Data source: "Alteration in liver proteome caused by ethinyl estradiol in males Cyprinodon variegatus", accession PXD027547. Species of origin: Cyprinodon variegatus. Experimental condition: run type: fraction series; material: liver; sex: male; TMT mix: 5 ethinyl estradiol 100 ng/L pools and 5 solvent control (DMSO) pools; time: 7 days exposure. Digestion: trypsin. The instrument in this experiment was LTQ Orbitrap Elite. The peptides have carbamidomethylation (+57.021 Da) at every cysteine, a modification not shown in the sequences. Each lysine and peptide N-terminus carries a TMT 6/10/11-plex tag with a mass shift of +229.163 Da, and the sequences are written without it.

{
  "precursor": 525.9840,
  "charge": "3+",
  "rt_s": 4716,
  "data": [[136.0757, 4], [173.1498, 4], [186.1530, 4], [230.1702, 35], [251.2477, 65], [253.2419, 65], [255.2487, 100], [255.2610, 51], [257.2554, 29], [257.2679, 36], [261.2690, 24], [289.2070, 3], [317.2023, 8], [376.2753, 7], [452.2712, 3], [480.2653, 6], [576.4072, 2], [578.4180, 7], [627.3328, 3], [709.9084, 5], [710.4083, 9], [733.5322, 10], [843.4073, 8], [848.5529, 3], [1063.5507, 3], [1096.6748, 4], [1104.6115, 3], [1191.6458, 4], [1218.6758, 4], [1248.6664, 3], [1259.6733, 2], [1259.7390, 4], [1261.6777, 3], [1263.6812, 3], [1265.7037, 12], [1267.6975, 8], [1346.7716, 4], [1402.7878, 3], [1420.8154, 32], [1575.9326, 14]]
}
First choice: SYFTDKK, fairly confident
Mods: only the fixed ones; Chemical formula: C65[13C]12H121N12[15N]3O19; Theoretical neutral mass: 1574.9277 Da; Precursor error: +1.6 ppm; Matched intensity: 18%; Bond coverage: 6 of 6; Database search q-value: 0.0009; Measured neutral mass: 1574.930 Da; Stretches of unproven order: none
What each peak is:
mz,ion
230.17,tag ion
1575.93,p
733.53,y2
843.41,b5
317.20,b1
376.28,y1
480.27,b2
136.08,immonium Y
1259.74,y6
1096.67,y5
627.33,b3
289.21,a1
452.27,a2
848.55,y3